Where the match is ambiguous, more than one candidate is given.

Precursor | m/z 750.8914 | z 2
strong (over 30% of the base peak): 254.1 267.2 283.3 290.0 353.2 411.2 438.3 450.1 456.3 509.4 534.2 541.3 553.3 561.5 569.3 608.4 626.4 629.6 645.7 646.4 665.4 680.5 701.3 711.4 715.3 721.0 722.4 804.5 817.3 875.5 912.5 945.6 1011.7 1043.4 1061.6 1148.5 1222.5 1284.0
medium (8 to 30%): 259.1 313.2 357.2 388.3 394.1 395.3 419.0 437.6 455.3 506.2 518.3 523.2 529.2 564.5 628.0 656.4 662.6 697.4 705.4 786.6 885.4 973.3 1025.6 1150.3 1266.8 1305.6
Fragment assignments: 388.3 -> y4; 646.4 -> y7 +GSN; 804.5 -> y9 +AS; 875.5 -> y10 +A; 438.3 -> y10^2; 1061.6 -> y12 +DA; 1148.5 -> y13 +S; 254.1 -> b3 +VPG; 353.2 -> b4 +V; 626.4 -> b7 +SDA; 697.4 -> b8 +A; 912.5 -> b11 +ASG; 786.6 -> y9-18; 608.4 -> b7-18
Proposed peptide: VPGVSDAAASGSNAVAK
How sure: 0.99
PTMs: none | Chemical formula: C62H105N19O24 | Monoisotopic mass: 1499.7580 Da | Explained intensity: 29% | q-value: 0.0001 | Order not fixed by the main ion series: V1-G3, D6-A7, A9-S10, S12-N13, A14-K17

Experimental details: This one is from Leishmania donovani. Sample details: strain: HU3; material: promastigote cells; time: mid-logarithmic growth phase; medium: RPMI with 10% fetal bovine serum and hemin. Protease used: trypsin. Measurements were performed with LTQ Orbitrap Velos as the instrument. Fragment masses are of low resolution, good to about 0.5 m/z.